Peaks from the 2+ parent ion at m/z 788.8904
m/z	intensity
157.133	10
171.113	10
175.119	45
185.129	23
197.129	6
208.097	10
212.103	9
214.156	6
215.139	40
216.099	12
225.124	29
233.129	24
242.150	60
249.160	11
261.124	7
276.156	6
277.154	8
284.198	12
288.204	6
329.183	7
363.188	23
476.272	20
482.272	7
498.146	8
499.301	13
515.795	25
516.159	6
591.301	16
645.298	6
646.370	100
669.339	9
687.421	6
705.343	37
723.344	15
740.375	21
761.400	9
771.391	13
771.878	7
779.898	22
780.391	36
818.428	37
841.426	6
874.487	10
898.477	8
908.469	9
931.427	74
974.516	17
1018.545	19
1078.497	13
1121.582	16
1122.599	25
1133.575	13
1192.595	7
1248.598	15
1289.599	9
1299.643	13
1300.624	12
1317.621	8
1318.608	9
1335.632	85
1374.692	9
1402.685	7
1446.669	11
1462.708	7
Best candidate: IQSDDSLLNDLSEK (0.99)
Calculated monoisotopic mass: 1575.7628 Da; Explained intensity: 37%; Cleavages seen: 10 of 13; Measured neutral mass: 1575.766 Da
Peak annotations: 214.156 = a2; 216.099 = int. QS; 225.124 = b2-17; 242.150 = b2; 276.156 = y2; 329.183 = b3; 363.188 = y3; 476.272 = y4; 591.301 = y5; 705.343 = y6; 723.344 = y13-18^2+; 818.428 = y7; 1018.545 = y9; 1133.575 = y10; 1248.598 = y11; 1317.621 = y12-18; 1318.608 = y12-17; 1335.632 = y12; 1446.669 = y13-17

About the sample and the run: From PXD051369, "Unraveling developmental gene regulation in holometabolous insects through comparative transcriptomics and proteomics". The origin of the sample is Bombyx mori. The sample: material: whole animal; time: pupa, day 3 post-pupation; stage: pupa. The peptides come from proteins digested with trypsin. Precursors were fragmented using HCD; instrument: Orbitrap Exploris 480.